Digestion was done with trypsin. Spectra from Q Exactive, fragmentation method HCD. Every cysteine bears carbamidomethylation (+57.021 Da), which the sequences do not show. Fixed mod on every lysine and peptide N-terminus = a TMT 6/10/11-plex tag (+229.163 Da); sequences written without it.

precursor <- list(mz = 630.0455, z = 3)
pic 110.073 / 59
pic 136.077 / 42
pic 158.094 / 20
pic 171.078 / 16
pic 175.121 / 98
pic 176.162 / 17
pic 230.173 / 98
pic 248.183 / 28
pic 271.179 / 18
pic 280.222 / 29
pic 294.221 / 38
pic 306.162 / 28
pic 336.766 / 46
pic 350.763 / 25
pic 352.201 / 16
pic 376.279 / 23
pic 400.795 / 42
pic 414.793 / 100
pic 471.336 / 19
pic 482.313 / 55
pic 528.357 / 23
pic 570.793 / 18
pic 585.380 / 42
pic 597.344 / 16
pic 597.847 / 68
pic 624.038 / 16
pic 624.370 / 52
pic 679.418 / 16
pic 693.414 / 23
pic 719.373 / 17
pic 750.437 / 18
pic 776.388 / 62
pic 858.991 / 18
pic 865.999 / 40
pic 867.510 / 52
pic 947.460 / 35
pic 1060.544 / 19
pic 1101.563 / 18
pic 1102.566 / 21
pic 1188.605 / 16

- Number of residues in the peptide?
  12 residues.

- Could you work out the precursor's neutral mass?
  The calculation (m/z − 1.00728) × 3 returns 1887.115 Da.

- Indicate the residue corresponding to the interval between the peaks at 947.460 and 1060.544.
  For a gap of 113.084, the match is leucine or isoleucine (L/I), with residue mass 113.084.

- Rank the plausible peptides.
  KIQINNSENTLR
Reliability: 0.99

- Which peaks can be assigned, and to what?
  414.793 b3++; 175.121 y1+; 230.173 tag ion; 624.370 precursor-NH3+++; 585.380 b6++; 294.221 b1++; 947.460 y8+; 350.763 b2++; 528.357 b5++; 693.414 b8++; 158.094 y1-NH3+; 471.336 b4++; 1060.544 y9+; 271.179 y2-NH3+; 750.437 b9++; 719.373 y6+; 624.038 precursor-H2O+++; 1188.605 y10+

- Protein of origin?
  Laminin subunit alpha-4 (Lama4, P97927, Mus musculus), residues 329 to 340.

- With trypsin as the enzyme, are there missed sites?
  1, located after K1.